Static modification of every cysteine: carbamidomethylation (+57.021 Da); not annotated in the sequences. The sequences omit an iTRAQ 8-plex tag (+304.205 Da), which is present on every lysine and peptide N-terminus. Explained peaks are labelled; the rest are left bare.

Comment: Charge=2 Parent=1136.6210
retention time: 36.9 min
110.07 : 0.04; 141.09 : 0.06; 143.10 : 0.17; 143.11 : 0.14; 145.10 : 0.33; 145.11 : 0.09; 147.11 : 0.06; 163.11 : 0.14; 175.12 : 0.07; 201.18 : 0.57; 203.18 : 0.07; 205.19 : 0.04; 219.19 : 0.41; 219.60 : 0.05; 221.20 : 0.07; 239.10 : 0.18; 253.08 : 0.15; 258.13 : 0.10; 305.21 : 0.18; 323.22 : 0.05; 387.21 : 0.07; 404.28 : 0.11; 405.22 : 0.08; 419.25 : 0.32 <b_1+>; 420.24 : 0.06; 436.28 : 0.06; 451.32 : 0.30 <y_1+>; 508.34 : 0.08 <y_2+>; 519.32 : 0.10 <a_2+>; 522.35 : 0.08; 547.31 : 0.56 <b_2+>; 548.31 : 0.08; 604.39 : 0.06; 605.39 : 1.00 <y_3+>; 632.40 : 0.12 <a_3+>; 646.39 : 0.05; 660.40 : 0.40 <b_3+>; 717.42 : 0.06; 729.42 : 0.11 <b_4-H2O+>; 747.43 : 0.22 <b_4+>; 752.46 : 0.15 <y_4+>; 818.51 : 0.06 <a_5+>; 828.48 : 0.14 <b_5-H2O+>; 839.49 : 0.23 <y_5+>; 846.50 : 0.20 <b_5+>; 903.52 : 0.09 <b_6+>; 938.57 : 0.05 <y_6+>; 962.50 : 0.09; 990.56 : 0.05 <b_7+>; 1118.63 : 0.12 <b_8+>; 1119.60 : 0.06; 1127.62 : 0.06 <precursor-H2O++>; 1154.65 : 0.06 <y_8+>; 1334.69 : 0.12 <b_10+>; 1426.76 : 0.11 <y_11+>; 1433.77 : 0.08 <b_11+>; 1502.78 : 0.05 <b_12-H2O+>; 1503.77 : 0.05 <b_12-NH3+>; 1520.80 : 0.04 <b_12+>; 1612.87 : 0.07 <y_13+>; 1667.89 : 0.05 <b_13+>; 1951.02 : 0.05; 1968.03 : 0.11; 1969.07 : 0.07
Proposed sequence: NQISVGSQSEVSFPGK (0.99)
Mods: only the fixed ones; Intensity explained: 55%; Backbone bonds with an ion: 14 of 15; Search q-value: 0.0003; Organism: Penaeus vannamei; Order taken from the database: S9-E10

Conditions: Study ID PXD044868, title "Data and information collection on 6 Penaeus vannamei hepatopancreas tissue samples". The sample derives from Penaeus vannamei. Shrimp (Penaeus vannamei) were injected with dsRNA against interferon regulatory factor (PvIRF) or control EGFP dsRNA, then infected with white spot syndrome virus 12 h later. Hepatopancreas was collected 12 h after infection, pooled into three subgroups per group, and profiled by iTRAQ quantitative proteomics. Recorded for this sample: material: hepatopancreas; treatment: white spot syndrome virus infection; time: 12 h post infection. Proteins were proteolysed with trypsin. Source instrument: Q Exactive HF.